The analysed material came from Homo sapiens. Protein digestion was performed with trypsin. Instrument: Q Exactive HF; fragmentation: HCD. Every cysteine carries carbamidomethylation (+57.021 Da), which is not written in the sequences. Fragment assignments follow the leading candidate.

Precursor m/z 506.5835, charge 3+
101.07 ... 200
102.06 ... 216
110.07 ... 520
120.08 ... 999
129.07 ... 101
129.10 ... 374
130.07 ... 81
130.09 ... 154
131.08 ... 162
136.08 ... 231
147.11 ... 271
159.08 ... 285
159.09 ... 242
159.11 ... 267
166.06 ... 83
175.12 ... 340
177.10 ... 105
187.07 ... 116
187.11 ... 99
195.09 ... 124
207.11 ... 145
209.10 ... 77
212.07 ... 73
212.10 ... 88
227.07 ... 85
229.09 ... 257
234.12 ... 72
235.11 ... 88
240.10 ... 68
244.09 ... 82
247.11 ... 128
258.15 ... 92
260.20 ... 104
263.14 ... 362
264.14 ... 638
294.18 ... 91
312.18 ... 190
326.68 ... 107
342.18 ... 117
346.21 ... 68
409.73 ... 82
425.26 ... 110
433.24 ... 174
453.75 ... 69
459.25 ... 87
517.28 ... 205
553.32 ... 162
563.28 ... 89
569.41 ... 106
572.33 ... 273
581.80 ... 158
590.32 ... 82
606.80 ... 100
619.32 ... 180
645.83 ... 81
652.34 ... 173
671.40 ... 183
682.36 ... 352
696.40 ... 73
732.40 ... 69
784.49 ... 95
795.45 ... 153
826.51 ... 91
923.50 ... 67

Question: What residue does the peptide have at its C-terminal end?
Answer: Arginine (R).

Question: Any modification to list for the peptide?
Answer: No reportable modification.

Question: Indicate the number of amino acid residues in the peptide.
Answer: 13 residues.

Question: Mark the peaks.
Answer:
mz,ion
175.12,y1
312.18,y2
425.26,y3
553.32,y4
682.36,y5
795.45,y6
923.50,y7
563.28,y9^2
606.80,y10^2
159.08,b2
453.75,y7-NH3^2
131.08,a2
101.07,imm. Q
102.06,imm. E
110.07,imm. H
120.08,imm. F

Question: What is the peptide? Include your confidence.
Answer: TGFSSDQIEQLHR
Confidence: firm, 99%
Other possibilities: none
Probably co-isolated: HGTLRPGVTNEQLWSAQK, 4+, precursor 506.27. Ions: y1 147.11, b2 195.09, y3 346.21, y4 433.24, y5 619.32, y6 732.40